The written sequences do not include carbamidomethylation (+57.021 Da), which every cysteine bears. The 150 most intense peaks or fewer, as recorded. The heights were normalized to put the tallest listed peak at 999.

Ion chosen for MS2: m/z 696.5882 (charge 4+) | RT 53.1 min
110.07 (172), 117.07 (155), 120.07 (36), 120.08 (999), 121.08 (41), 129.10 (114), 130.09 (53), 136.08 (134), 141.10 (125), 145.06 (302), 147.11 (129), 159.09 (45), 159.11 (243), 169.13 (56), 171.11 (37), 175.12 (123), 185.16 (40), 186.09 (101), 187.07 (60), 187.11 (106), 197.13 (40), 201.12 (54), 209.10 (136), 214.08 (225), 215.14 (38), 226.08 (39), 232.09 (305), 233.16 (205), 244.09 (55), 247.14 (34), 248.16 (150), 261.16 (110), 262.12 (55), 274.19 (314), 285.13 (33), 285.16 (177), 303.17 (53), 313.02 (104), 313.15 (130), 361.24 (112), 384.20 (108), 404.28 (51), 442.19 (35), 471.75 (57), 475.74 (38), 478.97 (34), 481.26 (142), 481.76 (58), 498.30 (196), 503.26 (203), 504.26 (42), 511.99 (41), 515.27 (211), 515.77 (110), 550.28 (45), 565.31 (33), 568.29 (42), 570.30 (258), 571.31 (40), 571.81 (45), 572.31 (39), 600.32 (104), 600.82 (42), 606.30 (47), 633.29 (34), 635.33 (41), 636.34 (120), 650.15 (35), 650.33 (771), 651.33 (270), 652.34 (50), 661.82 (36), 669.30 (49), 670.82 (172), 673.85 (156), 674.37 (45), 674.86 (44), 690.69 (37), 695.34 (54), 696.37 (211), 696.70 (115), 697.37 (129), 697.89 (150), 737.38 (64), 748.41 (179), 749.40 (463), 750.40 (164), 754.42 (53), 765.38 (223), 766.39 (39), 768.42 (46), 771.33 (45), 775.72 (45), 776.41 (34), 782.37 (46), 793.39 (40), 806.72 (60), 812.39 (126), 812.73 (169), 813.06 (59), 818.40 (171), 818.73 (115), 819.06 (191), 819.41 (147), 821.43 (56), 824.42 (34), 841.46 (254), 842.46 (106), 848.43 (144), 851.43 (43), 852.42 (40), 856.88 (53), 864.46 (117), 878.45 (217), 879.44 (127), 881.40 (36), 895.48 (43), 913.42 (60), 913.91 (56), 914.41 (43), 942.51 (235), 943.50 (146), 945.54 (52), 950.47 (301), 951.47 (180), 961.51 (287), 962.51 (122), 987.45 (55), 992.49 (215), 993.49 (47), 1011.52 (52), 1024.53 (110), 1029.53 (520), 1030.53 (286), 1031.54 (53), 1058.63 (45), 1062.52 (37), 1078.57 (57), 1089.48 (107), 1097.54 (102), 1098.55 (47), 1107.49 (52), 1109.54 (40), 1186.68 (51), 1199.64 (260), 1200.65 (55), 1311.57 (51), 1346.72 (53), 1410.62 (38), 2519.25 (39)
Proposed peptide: SGSVEDNYHTSFLFGLSTSQQHLTK [0.99]
Intensity explained: 38%
Cleavages seen: 14 of 24
Precursor neutral mass: 2782.324 Da
Stretches of unproven order: S1-G2, E5-L13
Annotation:
110.07 Imm-H
117.07 a2
120.08 Imm-F
121.08 Imm-F 13C
129.10 y1-H2O
130.09 y1-NH3
136.08 Imm-Y
145.06 b2
147.11 y1
214.08 b3-H2O
232.09 b3
248.16 y2
313.15 b4-H2O
361.24 y3
442.19 b5-H2O
471.75 y8++
498.30 y4
515.27 y9++
515.77 y9++ 13C
571.81 y10++
600.32 y11++
600.82 y11++ 13C
673.85 y12++
737.38 y6-NH3
754.42 y6
818.40 y21+++
818.73 y21+++ 13C
819.06 y21+++ 13C2
824.42 y7-NH3
841.46 y7
842.46 y7 13C
851.43 y22+++
942.51 y8
943.50 y8 13C
1011.52 y9-H2O
1029.53 y9
1030.53 y9 13C
1031.54 y9 13C2
1199.64 y11
1346.72 y12

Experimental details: Sample from Homo sapiens. Digestion protease: trypsin. Spectra were acquired by HCD fragmentation.